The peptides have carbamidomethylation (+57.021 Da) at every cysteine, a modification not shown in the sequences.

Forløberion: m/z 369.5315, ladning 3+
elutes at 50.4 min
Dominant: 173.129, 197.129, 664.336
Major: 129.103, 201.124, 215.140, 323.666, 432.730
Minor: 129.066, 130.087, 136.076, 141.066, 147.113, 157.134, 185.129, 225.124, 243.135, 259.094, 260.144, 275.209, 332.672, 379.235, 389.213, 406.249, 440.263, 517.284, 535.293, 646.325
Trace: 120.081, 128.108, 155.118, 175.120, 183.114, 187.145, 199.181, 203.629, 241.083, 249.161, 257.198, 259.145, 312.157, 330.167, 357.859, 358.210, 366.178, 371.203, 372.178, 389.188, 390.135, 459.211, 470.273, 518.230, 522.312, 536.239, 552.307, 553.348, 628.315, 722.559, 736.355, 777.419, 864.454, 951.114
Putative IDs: {"EEILSEMKK": "high"}
Formula: C47H83N11O17S | Theoretical neutral mass: 1105.5689 Da | Mass error: +3.4 ppm | Bond coverage: 6 of 8 | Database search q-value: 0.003 | Precursor neutral mass: 1105.573 Da | Order taken from the database: L4-S5
Marked peaks: y1-18 = 129.10, y4 = 535.29, y3 = 406.25, y1 = 147.11, y2 = 275.21, y1-17 = 130.09, b2 = 259.09, y4-18 = 517.28, y4-18^2+ = 259.15, y3^2+ = 203.63, y2-18 = 257.20, b3 = 372.18, b2-18 = 241.08

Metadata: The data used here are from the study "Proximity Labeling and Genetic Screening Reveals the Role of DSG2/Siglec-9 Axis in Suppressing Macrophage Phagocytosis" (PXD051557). Sample species: Homo sapiens. The peptides result from digestion with trypsin. MS instrument: Q Exactive | fragmentation: HCD.